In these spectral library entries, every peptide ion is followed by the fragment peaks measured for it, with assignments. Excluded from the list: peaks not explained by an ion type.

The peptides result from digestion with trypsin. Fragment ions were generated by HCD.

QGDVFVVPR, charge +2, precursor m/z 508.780
72.081(100) <immonium V>
84.045(42) <immonium Q-NH3>
88.040(14) <immonium D>
101.071(17) <a1>
112.087(9) <immonium R-NH3>
120.081(51) <immonium F>
158.092(16) <a2>
168.077(16) <b2-H2O>
169.061(13) <b2-NH3>
175.119(45) <y1>
186.087(7) <b2>
187.107(15) <internal DV-CO>
215.103(4) <internal DV>
219.149(15) <internal VF-CO>
247.144(19) <internal VF>
254.161(3) <y2-H2O>
255.145(45) <y2-NH3>
272.124(3) <internal GDV>
272.171(36) <y2>
283.103(24) <b3-H2O>
284.085(14) <b3-NH3>
301.112(5) <b3>
346.211(3) <internal VFV>
354.212(5) <y3-NH3>
362.172(5) <internal DVF>
371.239(17) <y3>
382.170(5) <b4-H2O>
383.154(4) <b4-NH3>
470.308(23) <y4>
529.241(6) <b5-H2O>
617.377(27) <y5>
716.445(8) <y6>
831.475(4) <y7>
Certainty: almost certain

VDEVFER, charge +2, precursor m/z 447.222
72.081(100) <immonium V>
84.045(5) <immonium E-H2O>
88.040(6) <immonium D>
102.055(6) <immonium E>
112.087(3) <immonium R-NH3>
120.081(19) <immonium F>
158.092(4) <y1-NH3>
175.119(23) <y1>
187.108(11) <a2>
201.123(3) <internal EV-CO>
215.102(11) <b2>
217.081(3) <internal DE-CO>
229.117(2) <internal EV>
245.076(9) <internal DE>
249.123(2) <internal FE-CO>
277.118(4) <internal FE>
287.134(3) <y2-NH3>
304.161(3) <y2>
344.145(5) <b3>
434.203(4) <y3-NH3>
451.229(9) <y3>
550.298(8) <y4>
661.330(3) <y5-H2O>
679.341(10) <y5>
794.368(10) <y6>
Certainty: almost certain

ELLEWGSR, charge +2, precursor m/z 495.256
84.045(8) <immonium E-H2O>
86.097(100) <immonium L/I>
102.055(11) <a1>
112.087(3) <immonium R-NH3>
158.092(4) <y1-NH3>
159.091(10) <immonium W>
175.119(12) <y1>
215.139(32) <a2>
225.123(4) <b2-H2O>
243.133(13) <b2>
245.124(2) <y2-NH3>
262.149(2) <y2>
302.144(3) <y3-NH3>
319.172(12) <y3>
338.206(2) <b3-H2O>
505.251(19) <y4>
616.282(5) <y5-H2O>
634.293(12) <y5>
747.377(10) <y6>
Certainty: almost certain

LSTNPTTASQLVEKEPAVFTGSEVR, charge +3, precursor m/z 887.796
183.113(20) <b2-H2O>
188.102(8) <internal TN-CO>
189.086(7) <internal ST>
198.087(12) <internal TN-H2O>
199.107(13) <internal PT>
201.123(32) <b2>
212.103(13) <internal NP>
213.159(8) <internal LV>
216.098(34) <internal TN>
217.081(7) <internal SE>
242.149(6) <internal QL>
249.123(6) <internal FT>
268.164(11) <internal PAV>
274.186(31) <y2>
282.144(21) <internal PTT-H2O>
284.160(22) <b3-H2O>
287.134(11) <internal ASQ>
300.154(7) <internal PTT>
329.182(16) <internal SQL>
371.194(12) <internal PTTA>
387.185(7) <internal EKE>
547.283(13) <y5>
586.281(8) <internal PTTASQ>
648.334(15) <y6>
795.400(31) <y7>
894.461(13) <y8>
965.505(9) <y9>
1045.539(7) <y10-NH3>
1062.556(100) <y10>
1123.591(7) <y21++>
1173.579(6) <y11-H2O>
1191.601(28) <y11>
1319.697(21) <y12>
1448.737(30) <y13>
1547.793(20) <y14>
1548.808(21) <y14 isotope>
1660.897(8) <y15>
Certainty: almost certain

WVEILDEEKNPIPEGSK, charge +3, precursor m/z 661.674
147.113(22) <y1>
159.092(73) <immonium W>
234.144(9) <y2>
258.161(51) <a2>
284.124(10) <internal PEG>
286.155(9) <b2>
291.166(31) <y3>
325.187(7) <internal NPI>
342.202(9) <internal VEI>
358.162(7) <internal LDE>
371.154(10) <internal PEGS>
374.119(7) <internal DEE>
402.200(6) <y4-H2O>
420.208(10) <y4>
499.253(14) <y5-H2O>
517.261(100) <y5>
727.397(19) <y7>
Certainty: almost certain